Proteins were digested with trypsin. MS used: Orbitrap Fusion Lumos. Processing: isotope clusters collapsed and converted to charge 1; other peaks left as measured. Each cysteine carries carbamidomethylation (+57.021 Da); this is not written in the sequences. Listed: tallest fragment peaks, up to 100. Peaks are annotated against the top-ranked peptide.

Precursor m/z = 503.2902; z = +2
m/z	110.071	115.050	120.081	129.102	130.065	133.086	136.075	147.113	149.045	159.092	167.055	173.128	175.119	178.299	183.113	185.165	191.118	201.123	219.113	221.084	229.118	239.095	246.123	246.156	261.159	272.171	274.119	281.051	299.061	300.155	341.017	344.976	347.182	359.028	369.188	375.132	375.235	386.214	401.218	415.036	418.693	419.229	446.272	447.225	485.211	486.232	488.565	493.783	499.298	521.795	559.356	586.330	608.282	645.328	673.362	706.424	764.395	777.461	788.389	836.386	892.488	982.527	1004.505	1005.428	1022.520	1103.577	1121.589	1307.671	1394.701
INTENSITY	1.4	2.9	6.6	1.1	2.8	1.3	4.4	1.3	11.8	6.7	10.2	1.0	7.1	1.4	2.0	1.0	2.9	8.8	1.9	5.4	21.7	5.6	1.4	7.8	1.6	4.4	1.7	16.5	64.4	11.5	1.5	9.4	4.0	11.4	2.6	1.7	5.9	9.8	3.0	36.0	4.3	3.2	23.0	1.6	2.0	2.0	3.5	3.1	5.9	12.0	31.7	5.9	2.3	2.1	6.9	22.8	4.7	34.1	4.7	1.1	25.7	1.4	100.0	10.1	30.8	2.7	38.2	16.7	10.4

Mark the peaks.
y1+ 175.119, y3+ 375.235, y4+ 446.272, y5+ 559.356, y6+ 706.424, y7+ 777.461, y8+ 892.488, b2+ 229.118, b3+ 300.155, b4+ 447.225, a2+ 201.123, a4+ 419.229, imm F 120.081

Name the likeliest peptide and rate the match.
{"LDAFLASLR": "99%"}

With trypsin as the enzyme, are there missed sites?
No site was missed.

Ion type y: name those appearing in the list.
y1, y3, y4, y5, y6, y7 and y8.

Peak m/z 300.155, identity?
The peak at m/z 300.155 is the ion b3+, which here means the first 3 residues (LDA), charge 1+.